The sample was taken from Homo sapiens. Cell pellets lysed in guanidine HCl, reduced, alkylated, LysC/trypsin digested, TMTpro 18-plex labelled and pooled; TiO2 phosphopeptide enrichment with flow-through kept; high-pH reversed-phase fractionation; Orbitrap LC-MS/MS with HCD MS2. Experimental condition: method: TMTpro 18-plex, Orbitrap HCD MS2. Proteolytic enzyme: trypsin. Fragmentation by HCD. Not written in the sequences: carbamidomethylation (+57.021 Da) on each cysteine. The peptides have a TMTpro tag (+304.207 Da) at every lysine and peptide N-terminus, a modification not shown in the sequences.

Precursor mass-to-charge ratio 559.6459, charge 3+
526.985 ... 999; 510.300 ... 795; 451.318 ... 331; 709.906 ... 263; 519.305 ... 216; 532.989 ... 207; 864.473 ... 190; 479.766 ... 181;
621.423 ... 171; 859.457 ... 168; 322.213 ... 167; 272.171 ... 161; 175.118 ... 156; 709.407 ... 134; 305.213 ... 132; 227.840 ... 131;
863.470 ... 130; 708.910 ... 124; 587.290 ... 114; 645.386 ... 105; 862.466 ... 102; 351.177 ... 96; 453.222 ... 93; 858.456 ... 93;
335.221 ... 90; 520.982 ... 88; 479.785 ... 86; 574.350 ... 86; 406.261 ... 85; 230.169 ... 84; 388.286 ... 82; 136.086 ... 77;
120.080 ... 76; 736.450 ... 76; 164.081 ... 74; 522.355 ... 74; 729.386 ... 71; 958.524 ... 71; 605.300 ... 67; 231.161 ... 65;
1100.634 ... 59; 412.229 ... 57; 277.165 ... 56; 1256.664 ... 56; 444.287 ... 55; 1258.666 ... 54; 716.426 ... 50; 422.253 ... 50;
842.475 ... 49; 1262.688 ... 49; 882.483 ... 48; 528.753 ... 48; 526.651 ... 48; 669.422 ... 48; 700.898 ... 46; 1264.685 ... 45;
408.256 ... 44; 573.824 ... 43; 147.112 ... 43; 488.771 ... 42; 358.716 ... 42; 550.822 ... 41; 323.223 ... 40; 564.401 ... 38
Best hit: RIS[Phospho]AEDGLK (0.99)
Calculated monoisotopic mass: 1675.9155 Da | Matched intensity: 30% | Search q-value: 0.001 | Measured neutral mass: 1675.916 Da
What each peak is: 231.161 [b1(2+)] | 305.213 [intact tag] | 322.213 [b3-H3PO4(2+)] | 422.253 [b5-H3PO4(2+)] | 451.318 [y1] | 479.766 [b6-H3PO4(2+)] | 526.985 [p-H3PO4(3+)] | 528.753 [b6(2+)] | 564.401 [y2] | 621.423 [y3] | 736.450 [y4] | 958.524 [b6-H3PO4]